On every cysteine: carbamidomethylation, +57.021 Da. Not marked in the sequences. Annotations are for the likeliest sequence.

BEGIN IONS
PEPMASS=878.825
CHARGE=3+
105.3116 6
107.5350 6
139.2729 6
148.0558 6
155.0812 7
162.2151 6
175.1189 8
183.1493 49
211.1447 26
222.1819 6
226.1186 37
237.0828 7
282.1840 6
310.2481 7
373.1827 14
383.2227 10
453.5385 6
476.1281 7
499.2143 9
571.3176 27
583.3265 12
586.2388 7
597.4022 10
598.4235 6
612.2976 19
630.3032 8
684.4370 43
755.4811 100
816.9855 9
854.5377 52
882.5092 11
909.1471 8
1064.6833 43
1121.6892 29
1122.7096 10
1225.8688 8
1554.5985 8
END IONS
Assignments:
175.1189  y1+
597.4022  y5+
684.4370  y6+
755.4811  y7+
854.5377  y8+
1064.6833  y10+
1121.6892  y11+
816.9855  y16++
630.3032  b7+
499.2143  b6-H2O+
612.2976  b7-H2O+
155.0812  int. GP
183.1493  int. LP-CO
211.1447  int. LP
226.1186  int. PQ
373.1827  int. PQF
Peptide call: GSDGSLLPQFPIATEGPIVASPLLVR
Assignment confidence: 0.90
PTMs: none
Calculated mass: 2633.4429 Da
Share of listed intensity explained: 72%
Bonds covered: 9 of 25
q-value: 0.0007
Protein: FG-GAP repeat protein, putative (Tb07.33N13.410, Q582L3)
Residues: 585-610
Observed mass: 2633.453 Da
Order not shown by the fragments: G1-L7, P8-F10, P11-E15, P17-I18, P22-V25

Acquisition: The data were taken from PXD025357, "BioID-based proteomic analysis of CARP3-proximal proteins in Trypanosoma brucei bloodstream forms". Sample species: Trypanosoma brucei. Sample details: material: cells; time: bloodstream form. The sample was digested using trypsin. Acquisition instrument: Q Exactive. These are deconvoluted peaks, so an ion of higher charge, the precursor included, can appear at its 1+ m/z.